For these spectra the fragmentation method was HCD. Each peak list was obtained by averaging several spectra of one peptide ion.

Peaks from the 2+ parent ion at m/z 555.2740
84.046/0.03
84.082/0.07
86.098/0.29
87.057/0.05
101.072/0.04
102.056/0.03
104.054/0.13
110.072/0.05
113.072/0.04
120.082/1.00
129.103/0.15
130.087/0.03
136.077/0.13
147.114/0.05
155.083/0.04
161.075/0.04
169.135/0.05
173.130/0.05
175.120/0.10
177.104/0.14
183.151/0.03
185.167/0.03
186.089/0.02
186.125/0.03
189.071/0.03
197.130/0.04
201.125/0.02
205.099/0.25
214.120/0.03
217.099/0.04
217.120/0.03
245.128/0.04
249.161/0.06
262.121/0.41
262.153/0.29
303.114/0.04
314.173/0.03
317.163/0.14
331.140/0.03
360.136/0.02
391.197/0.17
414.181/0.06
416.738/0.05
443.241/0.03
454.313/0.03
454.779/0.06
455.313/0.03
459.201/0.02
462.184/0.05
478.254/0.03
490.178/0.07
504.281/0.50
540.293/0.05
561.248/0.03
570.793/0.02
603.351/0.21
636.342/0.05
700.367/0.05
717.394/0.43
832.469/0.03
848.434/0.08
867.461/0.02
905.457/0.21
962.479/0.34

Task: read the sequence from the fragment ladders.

Neutral mass 1108.533 Da (precursor m/z 555.2740, 2+).

Beginning at water plus a proton (19.018), read the y ions from the C-terminus:
y1 175.120: +156.102 = R
y2 262.153: +87.033 = S
y3 391.197: +129.044 = E
y4 504.281: +113.084 = L/I
y5 603.351: +99.070 = V
y6 717.394: +114.043 = N
y7 848.434: +131.040 = M
y8 905.457: +57.023 = G
y9 962.479: +57.022 = G
Delta (MH+ - last y): 147.06 = F

b-ion ladder, read starting at the N-terminus, from a single proton (1.007):
b2 205.099: +204.092 = a gap consistent with F + G
b3 262.121: +57.022 = G

The match is FGGMNVLESR (calculated mass 1108.534 Da). The steps do not tell L from I, so the letters chosen there are not shown by the ladders.

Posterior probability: 0.99
Assignments:
| m/z | ion |
|---|---|
| 84.046 | E-H2O immonium |
| 86.098 | L/I immonium |
| 87.057 | N immonium |
| 102.056 | E immonium |
| 104.054 | M immonium |
| 120.082 | F immonium |
| 161.075 | internal GM-CO |
| 175.120 | y1+ |
| 177.104 | a2+ |
| 186.125 | internal NV-CO |
| 189.071 | internal GM |
| 205.099 | b2+ |
| 214.120 | internal NV |
| 245.128 | y2-NH3+ |
| 262.121 | b3+ |
| 262.153 | y2+ |
| 303.114 | internal GMN |
| 360.136 | internal GGMN |
| 391.197 | y3+ |
| 490.178 | b5-NH3+ |
| 504.281 | y4+ |
| 603.351 | y5+ |
| 700.367 | y6-NH3+ |
| 717.394 | y6+ |
| 848.434 | y7+ |
| 905.457 | y8+ |
| 962.479 | y9+ |